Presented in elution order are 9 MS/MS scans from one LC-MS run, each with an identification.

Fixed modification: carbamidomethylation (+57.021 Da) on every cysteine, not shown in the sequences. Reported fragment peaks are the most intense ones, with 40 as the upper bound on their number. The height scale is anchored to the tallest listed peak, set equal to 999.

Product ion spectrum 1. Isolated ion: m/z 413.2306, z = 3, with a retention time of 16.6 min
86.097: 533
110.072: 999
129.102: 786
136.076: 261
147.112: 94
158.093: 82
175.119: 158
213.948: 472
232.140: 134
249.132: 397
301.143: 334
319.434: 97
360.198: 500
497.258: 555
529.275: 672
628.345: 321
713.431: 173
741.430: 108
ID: SGRVEVLHQGR
Confidence: 99%
Bond coverage: 6 of 10 | Precursor neutral mass: 1236.670 Da
Interpreted peaks:
86.097: 533 = imm L/I
110.072: 999 = imm H
129.102: 786 = ?
136.076: 261 = ?
147.112: 94 = ?
158.093: 82 = y1-NH3
175.119: 158 = y1
213.948: 472 = ?
232.140: 134 = y2
249.132: 397 = y4++
301.143: 334 = ?
319.434: 97 = ?
360.198: 500 = y3
497.258: 555 = y4
529.275: 672 = b5
628.345: 321 = b6
713.431: 173 = a7
741.430: 108 = b7

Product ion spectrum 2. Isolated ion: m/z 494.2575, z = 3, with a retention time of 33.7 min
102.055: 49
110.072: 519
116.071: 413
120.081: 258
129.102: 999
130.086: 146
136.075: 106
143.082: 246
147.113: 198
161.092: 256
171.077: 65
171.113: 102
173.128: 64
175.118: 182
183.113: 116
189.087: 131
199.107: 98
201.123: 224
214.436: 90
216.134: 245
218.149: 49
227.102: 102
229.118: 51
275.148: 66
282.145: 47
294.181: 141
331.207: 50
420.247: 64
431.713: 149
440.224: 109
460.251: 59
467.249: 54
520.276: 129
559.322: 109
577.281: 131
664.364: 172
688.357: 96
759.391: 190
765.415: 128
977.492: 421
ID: RPGEHVEGVPEFK
Confidence: 99%
Bond coverage: 6 of 12 | Precursor neutral mass: 1479.751 Da
Interpreted peaks:
102.055: 49 = imm E
110.072: 519 = imm H
116.071: 413 = ?
120.081: 258 = imm F
129.102: 999 = y1-H2O
130.086: 146 = y1-NH3
136.075: 106 = ?
143.082: 246 = ?
147.113: 198 = y1
161.092: 256 = ?
171.077: 65 = ?
171.113: 102 = ?
173.128: 64 = ?
175.118: 182 = ?
183.113: 116 = ?
189.087: 131 = ?
199.107: 98 = ?
201.123: 224 = ?
214.436: 90 = ?
216.134: 245 = ?
218.149: 49 = ?
227.102: 102 = ?
229.118: 51 = ?
275.148: 66 = ?
282.145: 47 = ?
294.181: 141 = y2
331.207: 50 = ?
420.247: 64 = ?
431.713: 149 = b8++
440.224: 109 = b4
460.251: 59 = ?
467.249: 54 = ?
520.276: 129 = y4
559.322: 109 = ?
577.281: 131 = b5
664.364: 172 = ?
688.357: 96 = ?
759.391: 190 = ?
765.415: 128 = ?
977.492: 421 = ?

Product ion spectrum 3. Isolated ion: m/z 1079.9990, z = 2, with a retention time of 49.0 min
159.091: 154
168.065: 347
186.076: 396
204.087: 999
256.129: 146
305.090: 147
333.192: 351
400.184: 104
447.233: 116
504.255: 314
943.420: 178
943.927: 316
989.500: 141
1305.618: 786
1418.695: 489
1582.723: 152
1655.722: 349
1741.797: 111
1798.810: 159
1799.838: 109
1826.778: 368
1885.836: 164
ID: SSVSGCYLGGSDRVTEGNWK
Confidence: 90%
Bond coverage: 9 of 19 | Species: Dreissena polymorpha | Precursor neutral mass: 2157.983 Da
Interpreted peaks:
159.091: 154 = imm W
168.065: 347 = ?
186.076: 396 = ?
204.087: 999 = ?
256.129: 146 = b3-H2O
305.090: 147 = int SGC
333.192: 351 = y2
400.184: 104 = b5-H2O
447.233: 116 = y3
504.255: 314 = y4
943.420: 178 = y17++
943.927: 316 = y17++ isotope
989.500: 141 = y8
1305.618: 786 = y12
1418.695: 489 = y13
1582.723: 152 = ?
1655.722: 349 = b16
1741.797: 111 = y15
1798.810: 159 = y16
1799.838: 109 = ?
1826.778: 368 = b18
1885.836: 164 = y17

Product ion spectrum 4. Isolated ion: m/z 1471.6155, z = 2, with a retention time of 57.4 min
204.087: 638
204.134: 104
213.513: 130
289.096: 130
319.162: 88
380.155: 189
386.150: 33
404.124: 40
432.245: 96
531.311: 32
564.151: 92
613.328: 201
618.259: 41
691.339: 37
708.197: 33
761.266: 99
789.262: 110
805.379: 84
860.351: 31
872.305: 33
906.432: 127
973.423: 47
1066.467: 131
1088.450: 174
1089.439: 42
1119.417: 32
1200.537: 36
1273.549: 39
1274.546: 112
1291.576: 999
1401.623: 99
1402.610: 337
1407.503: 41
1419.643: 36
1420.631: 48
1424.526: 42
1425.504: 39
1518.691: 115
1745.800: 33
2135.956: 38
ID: CQCDGSVTCENIVQPQCTNCVIDGK
Confidence: 99%
Bond coverage: 16 of 24 | Species: Dreissena polymorpha | Precursor neutral mass: 2941.216 Da
Interpreted peaks:
204.087: 638 = ?
204.134: 104 = y2
213.513: 130 = ?
289.096: 130 = b2
319.162: 88 = y3
380.155: 189 = ?
386.150: 33 = int PQC
404.124: 40 = int QCD
432.245: 96 = y4
531.311: 32 = y5
564.151: 92 = b4
613.328: 201 = ?
618.259: 41 = ?
691.339: 37 = y6
708.197: 33 = b6
761.266: 99 = int PQCTNC
789.262: 110 = b7-H2O
805.379: 84 = y7
860.351: 31 = ?
872.305: 33 = ?
906.432: 127 = y8
973.423: 47 = ?
1066.467: 131 = y9
1088.450: 174 = ?
1089.439: 42 = ?
1119.417: 32 = ?
1200.537: 36 = ?
1273.549: 39 = y11-H2O
1274.546: 112 = y11-NH3
1291.576: 999 = y11
1401.623: 99 = y12-H2O
1402.610: 337 = y12-NH3
1407.503: 41 = b12-NH3
1419.643: 36 = y12
1420.631: 48 = ?
1424.526: 42 = b12
1425.504: 39 = ?
1518.691: 115 = y13
1745.800: 33 = y15
2135.956: 38 = y18

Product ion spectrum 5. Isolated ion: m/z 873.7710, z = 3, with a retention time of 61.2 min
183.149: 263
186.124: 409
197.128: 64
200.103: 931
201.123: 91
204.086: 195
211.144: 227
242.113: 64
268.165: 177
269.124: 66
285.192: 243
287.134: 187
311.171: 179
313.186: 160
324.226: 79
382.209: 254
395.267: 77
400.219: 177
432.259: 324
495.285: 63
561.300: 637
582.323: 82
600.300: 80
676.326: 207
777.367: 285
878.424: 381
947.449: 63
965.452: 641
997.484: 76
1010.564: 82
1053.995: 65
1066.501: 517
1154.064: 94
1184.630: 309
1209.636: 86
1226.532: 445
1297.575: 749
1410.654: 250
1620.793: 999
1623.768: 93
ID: GAALSLDGEGKPIIACTSTTDEGISR
Confidence: 99%
Bond coverage: 15 of 25 | Species: Dreissena polymorpha | Precursor neutral mass: 2618.291 Da
Interpreted peaks:
183.149: 263 = int PI-CO
186.124: 409 = int GK
197.128: 64 = ?
200.103: 931 = b3
201.123: 91 = int LS
204.086: 195 = ?
211.144: 227 = int PI
242.113: 64 = ?
268.165: 177 = ?
269.124: 66 = ?
285.192: 243 = a4
287.134: 187 = ?
311.171: 179 = ?
313.186: 160 = b4
324.226: 79 = int PII
382.209: 254 = b5-H2O
395.267: 77 = int PIIA
400.219: 177 = b5
432.259: 324 = y4
495.285: 63 = ?
561.300: 637 = y5
582.323: 82 = ?
600.300: 80 = ?
676.326: 207 = y6
777.367: 285 = y7
878.424: 381 = y8
947.449: 63 = y9-H2O
965.452: 641 = y9
997.484: 76 = ?
1010.564: 82 = ?
1053.995: 65 = y20++
1066.501: 517 = y10
1154.064: 94 = y22++
1184.630: 309 = ?
1209.636: 86 = b13
1226.532: 445 = y11
1297.575: 749 = y12
1410.654: 250 = y13
1620.793: 999 = y15
1623.768: 93 = ?

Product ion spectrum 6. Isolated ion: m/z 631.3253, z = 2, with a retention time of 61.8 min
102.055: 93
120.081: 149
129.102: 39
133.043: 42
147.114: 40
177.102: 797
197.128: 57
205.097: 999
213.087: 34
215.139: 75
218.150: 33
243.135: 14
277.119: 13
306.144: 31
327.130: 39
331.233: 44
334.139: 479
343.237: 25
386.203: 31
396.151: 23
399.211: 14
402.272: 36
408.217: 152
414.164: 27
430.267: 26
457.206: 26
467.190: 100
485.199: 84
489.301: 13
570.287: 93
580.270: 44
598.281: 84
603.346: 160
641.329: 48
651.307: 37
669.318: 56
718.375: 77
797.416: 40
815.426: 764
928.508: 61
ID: GFEIPDGGSALAK
Confidence: 99%
Bond coverage: 10 of 12 | Species: Dreissena polymorpha | Precursor neutral mass: 1260.636 Da
Interpreted peaks:
102.055: 93 = imm E
120.081: 149 = imm F
129.102: 39 = y1-H2O
133.043: 42 = ?
147.114: 40 = y1
177.102: 797 = a2
197.128: 57 = ?
205.097: 999 = b2
213.087: 34 = int PD
215.139: 75 = int EI-CO
218.150: 33 = y2
243.135: 14 = int EI
277.119: 13 = int FE
306.144: 31 = a3
327.130: 39 = int PDGG
331.233: 44 = y3
334.139: 479 = b3
343.237: 25 = ?
386.203: 31 = ?
396.151: 23 = ?
399.211: 14 = y9-H2O++
402.272: 36 = y4
408.217: 152 = y9++
414.164: 27 = int PDGGS
430.267: 26 = ?
457.206: 26 = ?
467.190: 100 = ?
485.199: 84 = int PDGGSA
489.301: 13 = y5
570.287: 93 = ?
580.270: 44 = ?
598.281: 84 = ?
603.346: 160 = y7
641.329: 48 = ?
651.307: 37 = ?
669.318: 56 = ?
718.375: 77 = y8
797.416: 40 = y9-H2O
815.426: 764 = y9
928.508: 61 = y10

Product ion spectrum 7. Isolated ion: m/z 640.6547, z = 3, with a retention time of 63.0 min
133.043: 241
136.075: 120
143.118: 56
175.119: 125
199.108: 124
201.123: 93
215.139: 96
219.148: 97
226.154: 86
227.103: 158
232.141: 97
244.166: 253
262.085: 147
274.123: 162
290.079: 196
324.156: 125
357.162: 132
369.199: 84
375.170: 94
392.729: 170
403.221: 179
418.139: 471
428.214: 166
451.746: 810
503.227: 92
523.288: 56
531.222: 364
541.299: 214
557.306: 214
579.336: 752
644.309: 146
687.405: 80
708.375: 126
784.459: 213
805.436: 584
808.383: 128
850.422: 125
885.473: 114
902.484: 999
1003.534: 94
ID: CEQIICLTPPEPLHGR
Confidence: 99%
Bond coverage: 12 of 15 | Species: Dreissena polymorpha | Precursor neutral mass: 1918.942 Da
Interpreted peaks:
133.043: 241 = a1
136.075: 120 = ?
143.118: 56 = ?
175.119: 125 = y1
199.108: 124 = int TP
201.123: 93 = ?
215.139: 96 = int LT
219.148: 97 = ?
226.154: 86 = ?
227.103: 158 = int PE
232.141: 97 = y2
244.166: 253 = ?
262.085: 147 = a2
274.123: 162 = int IC
290.079: 196 = b2
324.156: 125 = int PPE
357.162: 132 = int CLT-H2O
369.199: 84 = y3
375.170: 94 = int CLT
392.729: 170 = ?
403.221: 179 = y7++
418.139: 471 = b3
428.214: 166 = ?
451.746: 810 = y8++
503.227: 92 = a4
523.288: 56 = ?
531.222: 364 = b4
541.299: 214 = ?
557.306: 214 = ?
579.336: 752 = y5
644.309: 146 = b5
687.405: 80 = ?
708.375: 126 = y6
784.459: 213 = ?
805.436: 584 = y7
808.383: 128 = ?
850.422: 125 = ?
885.473: 114 = ?
902.484: 999 = y8
1003.534: 94 = y9

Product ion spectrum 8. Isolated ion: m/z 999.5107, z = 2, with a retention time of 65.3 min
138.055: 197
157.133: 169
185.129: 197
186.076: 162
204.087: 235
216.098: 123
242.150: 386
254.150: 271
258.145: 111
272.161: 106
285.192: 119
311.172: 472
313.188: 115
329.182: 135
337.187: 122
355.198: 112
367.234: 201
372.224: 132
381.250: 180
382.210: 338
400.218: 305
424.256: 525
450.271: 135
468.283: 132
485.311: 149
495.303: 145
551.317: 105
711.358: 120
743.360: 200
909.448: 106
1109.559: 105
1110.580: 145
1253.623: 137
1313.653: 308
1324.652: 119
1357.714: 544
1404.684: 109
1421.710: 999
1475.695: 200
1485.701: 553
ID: ALGASLPAGSSLM[Oxidation]QM[Oxidation]YLQK
Confidence: 90%
Bond coverage: 6 of 18 | Species: Dreissena polymorpha | Precursor neutral mass: 1997.007 Da
Interpreted peaks:
138.055: 197 = ?
157.133: 169 = a2
185.129: 197 = b2
186.076: 162 = ?
204.087: 235 = ?
216.098: 123 = int GAS
242.150: 386 = b3
254.150: 271 = int ASL-H2O
258.145: 111 = y2-NH3
272.161: 106 = int ASL
285.192: 119 = a4
311.172: 472 = ?
313.188: 115 = b4
329.182: 135 = int LGAS
337.187: 122 = ?
355.198: 112 = ?
367.234: 201 = ?
372.224: 132 = a5
381.250: 180 = ?
382.210: 338 = b5-H2O
400.218: 305 = b5
424.256: 525 = ?
450.271: 135 = ?
468.283: 132 = ?
485.311: 149 = ?
495.303: 145 = ?
551.317: 105 = y4
711.358: 120 = y13-CH4SO++
743.360: 200 = y13++
909.448: 106 = y7-CH4SO
1109.559: 105 = ?
1110.580: 145 = ?
1253.623: 137 = y11-CH4SO
1313.653: 308 = ?
1324.652: 119 = y12-CH4SO
1357.714: 544 = ?
1404.684: 109 = ?
1421.710: 999 = y13-CH4SO
1475.695: 200 = ?
1485.701: 553 = y13

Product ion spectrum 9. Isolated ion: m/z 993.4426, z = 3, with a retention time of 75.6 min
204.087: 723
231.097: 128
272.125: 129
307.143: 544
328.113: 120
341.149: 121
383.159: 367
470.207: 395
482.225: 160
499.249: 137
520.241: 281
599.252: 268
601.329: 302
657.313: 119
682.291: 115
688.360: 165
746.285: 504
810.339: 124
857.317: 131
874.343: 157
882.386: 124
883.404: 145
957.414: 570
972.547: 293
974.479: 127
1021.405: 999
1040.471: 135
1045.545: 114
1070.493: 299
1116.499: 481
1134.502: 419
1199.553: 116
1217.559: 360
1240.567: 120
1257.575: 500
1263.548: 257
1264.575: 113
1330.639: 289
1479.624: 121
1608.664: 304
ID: QGVDVSANQSAAEIEDTEIFQM[Oxidation]EYCK
Confidence: 99%
Bond coverage: 13 of 25 | Species: Dreissena polymorpha | Precursor neutral mass: 2977.306 Da
Interpreted peaks:
204.087: 723 = ?
231.097: 128 = int TE
272.125: 129 = int GVD
307.143: 544 = y2
328.113: 120 = ?
341.149: 121 = ?
383.159: 367 = b4-NH3
470.207: 395 = y3
482.225: 160 = b5-NH3
499.249: 137 = b5
520.241: 281 = ?
599.252: 268 = y4
601.329: 302 = ?
657.313: 119 = b7
682.291: 115 = y5-CH4SO
688.360: 165 = ?
746.285: 504 = y5
810.339: 124 = ?
857.317: 131 = y6-NH3
874.343: 157 = y6
882.386: 124 = b9-NH3
883.404: 145 = ?
957.414: 570 = y7-CH4SO
972.547: 293 = ?
974.479: 127 = ?
1021.405: 999 = y7
1040.471: 135 = b11-NH3
1045.545: 114 = ?
1070.493: 299 = y8-CH4SO
1116.499: 481 = y8-H2O
1134.502: 419 = y8
1199.553: 116 = ?
1217.559: 360 = ?
1240.567: 120 = b13-NH3
1257.575: 500 = b13
1263.548: 257 = y9
1264.575: 113 = ?
1330.639: 289 = ?
1479.624: 121 = y11
1608.664: 304 = y12

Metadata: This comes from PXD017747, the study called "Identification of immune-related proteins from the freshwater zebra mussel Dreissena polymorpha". The origin of the sample is Dreissena polymorpha. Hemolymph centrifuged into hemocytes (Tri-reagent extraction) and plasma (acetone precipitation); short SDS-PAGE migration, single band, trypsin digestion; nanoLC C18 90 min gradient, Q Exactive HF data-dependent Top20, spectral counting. Proteins were digested with trypsin. The mass spectrometer was Q Exactive HF.